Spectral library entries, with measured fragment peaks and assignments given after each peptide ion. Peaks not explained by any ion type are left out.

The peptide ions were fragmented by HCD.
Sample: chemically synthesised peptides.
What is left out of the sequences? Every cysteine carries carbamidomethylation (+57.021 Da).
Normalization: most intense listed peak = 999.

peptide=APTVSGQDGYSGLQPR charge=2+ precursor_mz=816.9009
141.102 72 a2+
169.098 108 b2+
201.123 32 internal TV
252.133 75 b3-H2O+
270.144 228 b3+
272.171 445 y2+
280.165 29 internal PTV-H2O
298.176 32 internal PTV
341.216 133 a4+
351.201 182 b4-H2O+
369.213 355 b4+
400.229 228 y3+
438.232 81 b5-H2O+
456.244 205 b5+
495.249 37 b6-H2O+
570.341 131 y5+
623.307 47 b7-H2O+
632.790 59 y12++
641.326 140 b7+
657.368 301 y6+
682.333 128 y13++
723.854 167 y14-H2O++
732.854 168 y14++
756.351 234 b8+
772.376 40 y15-H2O++
781.384 479 y15++
785.377 28 a9+
795.374 30 b9-H2O+
807.897 969 parent-H2O++
813.374 40 b9+
820.426 71 y7+
877.452 382 y8+
948.447 29 a10+
974.482 109 y9-H2O+
976.442 137 b10+
992.474 366 y9+
1063.475 51 b11+
1120.533 157 y10+
1177.560 554 y11+
1233.561 115 b13+
1264.589 999 y12+
1343.630 45 b14-H2O+
1361.630 254 b14+
1363.663 194 y13+
1464.694 154 y14+
Match confidence: confident

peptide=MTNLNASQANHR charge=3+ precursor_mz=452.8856
104.052 435 Imm-M
110.071 223 Imm-H
175.118 190 y1+
205.100 263 a2+
233.094 252 b2+
312.177 342 y2+
426.219 195 y3+
443.225 446 internal TNLN
449.217 530 y8++
497.255 515 y4+
505.758 616 y9++
562.779 999 y10++
604.304 227 y11-H2O++
604.792 501 y11-NH3++
613.301 911 y11++
625.313 482 y5+
627.286 268 b6-H2O+
712.351 386 y6+
783.387 344 y7+
Match confidence: confident

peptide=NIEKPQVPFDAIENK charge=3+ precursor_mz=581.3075
129.102 46 y1-H2O+
147.113 18 y1+
200.139 608 a2+
217.133 44 internal PF-CO
226.118 42 internal PQ
228.134 195 b2+
240.134 69 internal EK-H2O
245.128 32 internal PF
258.144 17 internal EK
261.155 59 y2+
325.186 51 internal PQV
347.181 44 b6-NH3++
355.694 37 b6++
357.176 33 b3+
360.154 44 internal PFD
390.197 47 y3+
396.715 19 b7-NH3++
405.228 72 b7++
431.191 26 internal PFDA
453.281 52 internal KPQV
453.754 24 b8++
467.236 999 y8++
483.255 24 internal EKPQ
503.281 38 y4+
516.771 37 y9++
543.293 20 y14+++
544.275 19 internal PFDAI
564.314 42 b5-H2O+
565.297 17 b5-NH3+
574.318 89 y5+
629.326 202 y11++
673.319 29 internal PFDAIE
689.344 170 y6+
693.369 97 y12++
710.381 159 b6+
748.889 159 y13-H2O++
757.894 710 y13++
781.456 20 a7+
792.422 45 b7-NH3+
809.450 244 b7+
814.436 53 y14++
836.413 133 y7+
916.444 16 y8-NH3+
933.465 641 y8+
1032.536 23 y9+
1257.644 70 y11+
Match confidence: confident

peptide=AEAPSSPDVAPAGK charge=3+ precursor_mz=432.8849
102.055 95 Imm-E
129.102 59 y1-H2O+
141.102 142 internal AP-CO
147.113 41 y1+
169.097 118 internal AP
173.092 892 a2+
186.615 159 y4++
201.086 880 b2+
204.134 115 y2+
222.133 47 y5++
272.123 139 b3+
275.171 53 y3+
354.212 48 y4-H2O+
369.176 45 b4+
372.223 725 y4+
377.707 159 y8++
412.218 999 y9-H2O++
443.260 407 y5+
513.265 101 y11++
539.779 111 y12-H2O++
542.328 238 y6+
548.784 42 y12++
549.285 46 y12++ isotope
604.302 42 y13-H2O++
657.355 265 y7+
754.406 39 y8+
823.429 79 y9-H2O+
Match confidence: confident